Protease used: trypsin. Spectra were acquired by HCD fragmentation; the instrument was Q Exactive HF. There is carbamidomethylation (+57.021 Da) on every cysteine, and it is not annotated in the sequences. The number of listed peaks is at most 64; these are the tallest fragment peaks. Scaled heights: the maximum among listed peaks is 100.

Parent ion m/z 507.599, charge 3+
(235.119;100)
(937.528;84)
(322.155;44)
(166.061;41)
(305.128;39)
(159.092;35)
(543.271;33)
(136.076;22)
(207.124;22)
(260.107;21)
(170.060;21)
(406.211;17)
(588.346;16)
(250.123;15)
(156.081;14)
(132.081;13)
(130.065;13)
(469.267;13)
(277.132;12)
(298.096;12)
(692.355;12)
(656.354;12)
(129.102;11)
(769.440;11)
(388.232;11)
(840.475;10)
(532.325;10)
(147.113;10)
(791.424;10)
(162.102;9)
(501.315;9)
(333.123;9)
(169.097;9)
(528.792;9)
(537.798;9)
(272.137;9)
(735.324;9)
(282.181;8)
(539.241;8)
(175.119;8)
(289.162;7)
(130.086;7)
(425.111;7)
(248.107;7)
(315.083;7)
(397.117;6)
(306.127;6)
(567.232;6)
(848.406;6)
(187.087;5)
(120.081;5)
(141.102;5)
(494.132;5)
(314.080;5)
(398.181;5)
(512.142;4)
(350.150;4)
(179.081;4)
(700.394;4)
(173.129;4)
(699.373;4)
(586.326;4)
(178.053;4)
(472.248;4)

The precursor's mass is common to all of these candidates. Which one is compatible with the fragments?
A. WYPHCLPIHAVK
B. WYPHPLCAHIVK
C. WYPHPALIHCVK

WYPHPALIHCVK (C). In terms of matched b and y ions, the counts are 6 for A, 7 for B and 12 for C.

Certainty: 0.99
Fragment annotation: y1-H2O = 129.102; y1-NH3 = 130.086; Imm-Y = 136.076; y1 = 147.113; Imm-W = 159.092; y4(2+) = 272.137; internal-PAL = 282.181; a2 = 322.155; b2 = 350.150; internal-YPH = 398.181; y3 = 406.211; y8(2+) = 469.267; internal-PALIH = 532.325; y9(2+) = 537.798; y4 = 543.271; y10(2+) = 586.326; y5 = 656.354; internal-PALIHC = 692.355; y6 = 769.440; y7 = 840.475; y8 = 937.528